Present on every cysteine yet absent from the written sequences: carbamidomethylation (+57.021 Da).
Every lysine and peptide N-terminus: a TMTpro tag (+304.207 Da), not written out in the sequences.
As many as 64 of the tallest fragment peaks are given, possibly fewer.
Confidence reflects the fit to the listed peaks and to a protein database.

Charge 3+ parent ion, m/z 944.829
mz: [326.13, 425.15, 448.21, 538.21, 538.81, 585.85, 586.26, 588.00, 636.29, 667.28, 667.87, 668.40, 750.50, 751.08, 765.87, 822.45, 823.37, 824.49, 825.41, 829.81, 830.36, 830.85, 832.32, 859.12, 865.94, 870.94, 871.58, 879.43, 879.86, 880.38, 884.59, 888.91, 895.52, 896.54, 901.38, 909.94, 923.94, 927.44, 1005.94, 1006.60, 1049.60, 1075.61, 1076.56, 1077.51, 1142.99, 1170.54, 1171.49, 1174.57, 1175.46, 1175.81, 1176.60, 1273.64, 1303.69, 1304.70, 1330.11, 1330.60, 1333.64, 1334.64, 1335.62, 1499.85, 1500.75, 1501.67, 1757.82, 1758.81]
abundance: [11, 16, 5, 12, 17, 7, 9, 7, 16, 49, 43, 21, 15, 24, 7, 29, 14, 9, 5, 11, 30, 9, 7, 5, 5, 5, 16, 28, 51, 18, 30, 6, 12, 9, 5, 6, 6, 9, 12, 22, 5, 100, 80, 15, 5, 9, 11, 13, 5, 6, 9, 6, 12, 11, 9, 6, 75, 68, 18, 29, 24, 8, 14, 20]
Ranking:
1. AGMFLAM[Oxidation]QYPVEVPGVSVSNFLR: high
Matched intensity: 61% | Cleavages seen: 11 of 22 | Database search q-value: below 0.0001
Interpreted peaks:
1075.61: y10
1076.56: y10+i
1333.64: b9
1334.64: b9+i
879.86: b13^2
667.28: b9^2
830.36: b12^2
822.45: y7
1499.85: y14
1500.75: y14+i
636.29: y5
750.50: y14^2
823.37: y7+i
1757.82: b13
1174.57: y11
538.21: y10^2
1005.94: b16^2
1303.69: y12
895.52: b6
1304.70: y12+i
1170.54: b8
1330.11: b22^2
765.87: b11^2
585.85: b8^2
588.00: y11^2
1273.64: b21^2
1049.60: b17^2
1175.46: y11+i

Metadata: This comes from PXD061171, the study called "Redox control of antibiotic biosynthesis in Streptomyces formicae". The specimen is from Streptomyces formicae. Biomass from SFM agar (5 days, cellophane) lysed in SDS, chloroform/methanol precipitation, trypsin digestion in SDC, TMT16plex labelling, pooled, high-pH reversed-phase fractionation, LC-MS/MS on Orbitrap Eclipse. Sample conditions: material: whole-cell biomass; medium: SFM agar; time: 5 days growth. Peptides were generated by digestion with trypsin. Note that the data were acquired on Orbitrap Eclipse with CID fragmentation. Fragment m/z values are accurate only to about 0.5.